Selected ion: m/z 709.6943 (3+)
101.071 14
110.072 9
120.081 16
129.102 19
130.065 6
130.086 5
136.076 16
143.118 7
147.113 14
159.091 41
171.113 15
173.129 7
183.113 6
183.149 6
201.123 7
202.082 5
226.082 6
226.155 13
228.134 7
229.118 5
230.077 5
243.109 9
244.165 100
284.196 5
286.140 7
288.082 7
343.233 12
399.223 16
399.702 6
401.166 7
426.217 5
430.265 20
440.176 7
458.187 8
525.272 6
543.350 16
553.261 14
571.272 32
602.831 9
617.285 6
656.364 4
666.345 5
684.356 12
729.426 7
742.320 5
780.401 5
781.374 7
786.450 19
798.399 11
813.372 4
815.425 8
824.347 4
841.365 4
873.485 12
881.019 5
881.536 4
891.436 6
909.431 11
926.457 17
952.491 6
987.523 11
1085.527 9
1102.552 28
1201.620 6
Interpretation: LGLDGDLNQVDNSGWLSVPK
Match confidence: confident
Chemical formula: C93H147N25O32
Matched intensity: 78%
Cleavages seen: 17 of 19
Protein's organism: Aedes aegypti
Explained peaks:
147.11 y1
244.17 y2
343.23 y3
430.27 y4
543.35 y5
729.43 y6
786.45 y7
873.49 y8
987.52 y9
1102.55 y10
1201.62 y11
171.11 b2
284.20 b3
399.22 b4
571.27 b6
684.36 b7
798.40 b8
926.46 b9
129.10 y1-H2O
130.09 y1-NH3
226.16 y2-H2O
1085.53 y10-NH3
553.26 b6-H2O
666.35 b7-H2O
781.37 b8-NH3
909.43 b9-NH3
143.12 a2
656.36 a7
173.13 int. LS-CO
183.11 int. LS-H2O
201.12 int. LS
202.08 int. NS
228.13 int. LN
229.12 int. LD
230.08 int. DN
243.11 int. NQ
286.14 int. GLD
288.08 int. DGD
401.17 int. LDGD
101.07 imm. Q
159.09 imm. W

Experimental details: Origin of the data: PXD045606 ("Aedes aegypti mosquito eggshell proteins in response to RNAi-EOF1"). The sample analysed here came from Aedes aegypti aegypti. Aedes aegypti females were injected with dsRNA against eggshell organizing factor 1 (EOF1) or a firefly luciferase control, then blood fed. Eggshells from mature follicles were isolated and their proteins compared by proteomics to find proteins changed by EOF1 knockdown. Conditions of this sample: material: eggshell from mature ovarian follicles; extract: 6 M guanidine hydrochloride extraction, gel band; time: 4 days after blood meal. Proteolysis: trypsin. Data were collected on Q Exactive Plus.